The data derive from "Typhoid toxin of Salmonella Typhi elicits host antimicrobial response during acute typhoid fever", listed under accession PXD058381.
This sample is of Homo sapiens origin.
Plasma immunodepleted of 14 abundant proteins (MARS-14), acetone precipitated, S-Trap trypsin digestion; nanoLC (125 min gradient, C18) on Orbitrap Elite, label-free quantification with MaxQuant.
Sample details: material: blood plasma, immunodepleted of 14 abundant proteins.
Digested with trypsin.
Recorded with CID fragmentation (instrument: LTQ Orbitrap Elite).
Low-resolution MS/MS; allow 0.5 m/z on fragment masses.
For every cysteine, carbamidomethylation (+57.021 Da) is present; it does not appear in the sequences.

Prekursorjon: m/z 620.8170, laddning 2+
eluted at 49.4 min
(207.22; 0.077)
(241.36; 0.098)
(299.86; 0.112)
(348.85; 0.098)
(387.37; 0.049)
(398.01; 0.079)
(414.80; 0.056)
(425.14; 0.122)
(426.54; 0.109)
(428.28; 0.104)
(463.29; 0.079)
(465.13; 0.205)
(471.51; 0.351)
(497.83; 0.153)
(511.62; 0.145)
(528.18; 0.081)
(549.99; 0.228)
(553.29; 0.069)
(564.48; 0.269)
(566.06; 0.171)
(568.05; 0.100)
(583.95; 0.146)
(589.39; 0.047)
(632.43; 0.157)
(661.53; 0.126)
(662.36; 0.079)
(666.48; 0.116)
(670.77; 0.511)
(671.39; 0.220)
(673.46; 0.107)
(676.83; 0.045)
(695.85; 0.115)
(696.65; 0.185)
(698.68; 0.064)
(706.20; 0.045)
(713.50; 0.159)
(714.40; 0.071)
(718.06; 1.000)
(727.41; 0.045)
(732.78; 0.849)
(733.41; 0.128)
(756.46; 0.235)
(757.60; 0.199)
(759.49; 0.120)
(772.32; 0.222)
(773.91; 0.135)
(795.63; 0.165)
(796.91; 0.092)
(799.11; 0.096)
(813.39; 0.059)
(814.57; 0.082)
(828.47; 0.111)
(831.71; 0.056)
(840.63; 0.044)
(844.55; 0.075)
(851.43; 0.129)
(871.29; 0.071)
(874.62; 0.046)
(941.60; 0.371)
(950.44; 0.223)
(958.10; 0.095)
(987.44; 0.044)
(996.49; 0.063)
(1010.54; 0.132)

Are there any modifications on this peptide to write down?
Negative.

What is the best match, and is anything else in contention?
1) IWIDCGIHAR | almost certain, 99%

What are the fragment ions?
y7++ at 414.80 | y8++ at 471.51 | b4 at 528.18 | y5 at 553.29 | y9++ at 564.48 | y6 at 713.50 | y6 isotope at 714.40 | b6-H2O at 727.41 | y7 at 828.47 | y8 at 941.60

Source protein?
Carboxypeptidase B2 (CPB2, Q96IY4), residues 174 to 183.